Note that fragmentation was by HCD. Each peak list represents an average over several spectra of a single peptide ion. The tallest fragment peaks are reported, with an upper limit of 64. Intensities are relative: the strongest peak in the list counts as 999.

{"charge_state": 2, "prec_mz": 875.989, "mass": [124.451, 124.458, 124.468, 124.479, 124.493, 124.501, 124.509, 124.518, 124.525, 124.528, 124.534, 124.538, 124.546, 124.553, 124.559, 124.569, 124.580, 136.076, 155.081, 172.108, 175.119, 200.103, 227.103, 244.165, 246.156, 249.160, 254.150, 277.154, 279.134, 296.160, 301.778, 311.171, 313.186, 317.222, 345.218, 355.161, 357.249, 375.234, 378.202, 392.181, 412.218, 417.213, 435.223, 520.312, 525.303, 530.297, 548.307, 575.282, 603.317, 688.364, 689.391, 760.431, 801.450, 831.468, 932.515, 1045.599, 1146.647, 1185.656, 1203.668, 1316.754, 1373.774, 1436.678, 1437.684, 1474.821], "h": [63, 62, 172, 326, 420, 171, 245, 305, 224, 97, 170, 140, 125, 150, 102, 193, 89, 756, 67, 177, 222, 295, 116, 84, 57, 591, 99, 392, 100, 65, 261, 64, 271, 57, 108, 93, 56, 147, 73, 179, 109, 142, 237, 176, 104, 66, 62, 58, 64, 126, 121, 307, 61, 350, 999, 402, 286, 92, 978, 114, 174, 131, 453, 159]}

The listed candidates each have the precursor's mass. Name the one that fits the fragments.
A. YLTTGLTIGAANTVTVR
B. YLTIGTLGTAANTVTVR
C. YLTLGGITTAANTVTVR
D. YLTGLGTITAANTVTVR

Option D.

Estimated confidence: firm
Peak identities: immonium Y 136.076 | y1 175.119 | a2 249.160 | b2 277.154 | y3 375.234 | b3 378.202 | b4-H2O 417.213 | b4 435.223 | a5 520.312 | b5-H2O 530.297 | b5 548.307 | b7-H2O 688.364 | y6 689.391 | y7 760.431 | b8-H2O 801.450 | y8 831.468 | y9 932.515 | y10 1045.599 | y11 1146.647 | y12-H2O 1185.656 | y12 1203.668 | y13 1316.754 | y14 1373.774 | y15 1474.821